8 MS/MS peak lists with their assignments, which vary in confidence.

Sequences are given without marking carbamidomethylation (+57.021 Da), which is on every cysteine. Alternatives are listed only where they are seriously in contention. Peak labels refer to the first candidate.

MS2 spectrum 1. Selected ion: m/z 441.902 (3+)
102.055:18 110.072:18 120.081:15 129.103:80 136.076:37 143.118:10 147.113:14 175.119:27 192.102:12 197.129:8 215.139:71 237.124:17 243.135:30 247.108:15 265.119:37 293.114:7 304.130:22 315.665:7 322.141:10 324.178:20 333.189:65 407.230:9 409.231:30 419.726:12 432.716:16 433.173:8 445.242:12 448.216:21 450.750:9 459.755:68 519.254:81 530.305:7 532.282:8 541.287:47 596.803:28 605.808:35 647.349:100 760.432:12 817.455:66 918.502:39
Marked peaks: no ion series assigned
Peptide matches: none found

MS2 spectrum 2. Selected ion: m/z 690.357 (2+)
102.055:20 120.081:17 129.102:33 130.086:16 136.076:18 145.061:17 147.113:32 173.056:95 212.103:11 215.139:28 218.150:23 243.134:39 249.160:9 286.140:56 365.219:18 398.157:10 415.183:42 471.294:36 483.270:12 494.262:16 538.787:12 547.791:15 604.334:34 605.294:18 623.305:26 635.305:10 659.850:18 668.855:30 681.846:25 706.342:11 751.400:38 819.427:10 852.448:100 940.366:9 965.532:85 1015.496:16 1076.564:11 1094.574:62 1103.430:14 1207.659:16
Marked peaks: 147.113 (y1); 218.150 (y2); 365.219 (y3); 494.262 (y4); 623.305 (y5); 751.400 (y6); 852.448 (y7); 965.532 (y8); 483.270 (y8++); 1094.574 (y9); 547.791 (y9++); 1207.659 (y10); 604.334 (y10++); 129.102 (y1-H2O); 130.086 (y1-NH3); 605.294 (y5-H2O); 1076.564 (y9-H2O); 538.787 (y9-H2O++); 215.139 (LT internal); 243.134 (LE internal); 102.055 (imm E); 120.081 (imm F)
Peptide matches:
1. (ac)-ELELTKEEFAK via the M+1 peak, high

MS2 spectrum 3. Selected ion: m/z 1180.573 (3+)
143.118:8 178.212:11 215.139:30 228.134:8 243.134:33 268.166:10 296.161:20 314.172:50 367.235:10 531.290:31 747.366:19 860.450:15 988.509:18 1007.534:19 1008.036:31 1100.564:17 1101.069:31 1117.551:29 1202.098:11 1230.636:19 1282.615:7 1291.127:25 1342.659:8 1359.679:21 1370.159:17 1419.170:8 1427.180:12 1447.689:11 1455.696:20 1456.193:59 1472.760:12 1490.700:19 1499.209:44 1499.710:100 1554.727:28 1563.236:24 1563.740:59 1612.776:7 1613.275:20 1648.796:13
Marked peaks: no ion series assigned
Peptide matches: no confident match

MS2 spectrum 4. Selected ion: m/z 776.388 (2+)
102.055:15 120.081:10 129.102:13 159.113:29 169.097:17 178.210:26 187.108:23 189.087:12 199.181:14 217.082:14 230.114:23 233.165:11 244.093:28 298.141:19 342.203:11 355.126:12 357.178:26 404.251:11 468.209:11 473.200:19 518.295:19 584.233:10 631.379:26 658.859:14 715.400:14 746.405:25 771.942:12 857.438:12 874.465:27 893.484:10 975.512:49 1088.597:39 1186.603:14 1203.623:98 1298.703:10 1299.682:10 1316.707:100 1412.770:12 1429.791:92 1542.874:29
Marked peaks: no ion series assigned
Peptide matches: no peptide assigned

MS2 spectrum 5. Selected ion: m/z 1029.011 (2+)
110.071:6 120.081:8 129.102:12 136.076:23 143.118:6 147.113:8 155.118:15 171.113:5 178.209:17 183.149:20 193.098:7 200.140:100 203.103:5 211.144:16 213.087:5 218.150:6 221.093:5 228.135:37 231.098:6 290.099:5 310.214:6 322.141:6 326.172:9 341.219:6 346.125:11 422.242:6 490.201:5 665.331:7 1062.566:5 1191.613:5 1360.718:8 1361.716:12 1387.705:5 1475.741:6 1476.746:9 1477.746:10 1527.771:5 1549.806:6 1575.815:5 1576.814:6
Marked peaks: no ion series assigned
Peptide matches: none found

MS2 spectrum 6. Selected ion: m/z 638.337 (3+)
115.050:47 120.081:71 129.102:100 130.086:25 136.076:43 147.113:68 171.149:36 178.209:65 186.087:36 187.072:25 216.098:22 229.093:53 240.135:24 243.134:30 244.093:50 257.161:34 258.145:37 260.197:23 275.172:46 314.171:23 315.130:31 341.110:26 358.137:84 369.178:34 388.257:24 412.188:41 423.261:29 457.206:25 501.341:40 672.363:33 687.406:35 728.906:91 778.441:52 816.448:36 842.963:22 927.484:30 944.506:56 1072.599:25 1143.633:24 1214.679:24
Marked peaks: 147.113 (y1); 275.172 (y2); 388.257 (y3); 501.341 (y4); 687.406 (y6); 816.448 (y7); 944.506 (y8); 1072.599 (y9); 1143.633 (y10); 1214.679 (y11); 672.363 (y12++); 728.906 (y13++); 778.441 (y14++); 842.963 (y15++); 129.102 (y1-H2O); 130.086 (y1-NH3); 257.161 (y2-H2O); 258.145 (y2-NH3); 927.484 (y8-NH3); 187.072 (AD internal); 243.134 (LE internal); 314.171 (LEA internal)
Peptide matches:
1. (ac)-AN(deam)EVLEAAKQEADLLQK, very high

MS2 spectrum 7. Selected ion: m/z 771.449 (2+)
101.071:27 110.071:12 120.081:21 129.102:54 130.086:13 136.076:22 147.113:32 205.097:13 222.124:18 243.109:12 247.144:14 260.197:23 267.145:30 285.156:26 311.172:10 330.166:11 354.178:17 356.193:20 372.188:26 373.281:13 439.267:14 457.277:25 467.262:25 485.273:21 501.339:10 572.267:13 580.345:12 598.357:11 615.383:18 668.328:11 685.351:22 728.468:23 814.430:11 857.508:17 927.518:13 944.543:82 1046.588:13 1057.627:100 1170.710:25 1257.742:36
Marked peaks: no ion series assigned
Peptide matches: no confident match

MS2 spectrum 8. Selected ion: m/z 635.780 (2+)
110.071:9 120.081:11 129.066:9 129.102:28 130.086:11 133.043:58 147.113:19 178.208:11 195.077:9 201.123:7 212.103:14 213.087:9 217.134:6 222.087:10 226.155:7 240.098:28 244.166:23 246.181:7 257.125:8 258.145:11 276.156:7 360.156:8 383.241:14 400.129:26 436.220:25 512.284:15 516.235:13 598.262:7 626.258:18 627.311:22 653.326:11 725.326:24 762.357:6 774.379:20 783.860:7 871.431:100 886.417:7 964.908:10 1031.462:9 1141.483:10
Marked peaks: 147.113 (y1); 246.181 (y2); 383.241 (y3); 512.284 (y4); 627.311 (y5); 774.379 (y6); 871.431 (y7); 436.220 (y7++); 1031.462 (y8); 516.235 (y8++); 240.098 (b2); 400.129 (b3); 129.102 (y1-H2O); 130.086 (y1-NH3); 222.087 (b2-H2O); 212.103 (a2); 360.156 (PFD internal); 626.258 (PFDEH internal); 725.326 (PFDEHV internal); 110.071 (imm H); 120.081 (imm F); 133.043 (imm C(cam))
Peptide matches:
1. (pyro)-QQCPFDEHVK, very high

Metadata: The material is from Borreliella burgdorferi. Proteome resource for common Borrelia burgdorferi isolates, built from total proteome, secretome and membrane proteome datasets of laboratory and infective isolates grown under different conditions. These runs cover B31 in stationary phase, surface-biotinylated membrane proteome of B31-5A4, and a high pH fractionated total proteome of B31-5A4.